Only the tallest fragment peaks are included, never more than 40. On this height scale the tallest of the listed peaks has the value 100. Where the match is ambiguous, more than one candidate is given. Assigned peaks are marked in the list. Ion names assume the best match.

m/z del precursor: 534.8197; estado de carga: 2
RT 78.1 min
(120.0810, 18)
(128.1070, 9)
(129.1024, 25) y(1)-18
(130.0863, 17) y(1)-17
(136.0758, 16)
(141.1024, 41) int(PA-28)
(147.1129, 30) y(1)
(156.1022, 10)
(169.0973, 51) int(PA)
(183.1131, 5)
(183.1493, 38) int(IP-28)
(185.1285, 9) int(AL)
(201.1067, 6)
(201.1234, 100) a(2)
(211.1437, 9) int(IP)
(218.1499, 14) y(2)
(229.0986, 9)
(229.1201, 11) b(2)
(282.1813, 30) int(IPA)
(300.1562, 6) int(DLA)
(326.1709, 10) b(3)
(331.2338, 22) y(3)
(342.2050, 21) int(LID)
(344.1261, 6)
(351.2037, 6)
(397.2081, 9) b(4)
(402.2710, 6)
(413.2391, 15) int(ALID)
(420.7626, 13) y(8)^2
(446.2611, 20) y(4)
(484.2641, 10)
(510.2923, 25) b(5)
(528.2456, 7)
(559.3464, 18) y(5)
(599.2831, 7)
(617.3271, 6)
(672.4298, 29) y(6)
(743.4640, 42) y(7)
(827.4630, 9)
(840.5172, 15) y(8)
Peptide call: DIPALIDLAK, 0.99
Modifications: none; Calculated monoisotopic mass: 1067.6227 Da; Error: +2.0 ppm; Species: Treponema denticola; Precursor neutral mass: 1067.625 Da; Stretches of unproven order: D1-I2

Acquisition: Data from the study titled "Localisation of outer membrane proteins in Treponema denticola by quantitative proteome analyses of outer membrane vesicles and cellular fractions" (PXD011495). Sampled organism(s): Treponema denticola ATCC 35405. The sample: strain: ATCC 35405. Digest: trypsin. MS/MS on Q Exactive, fragmentation by HCD.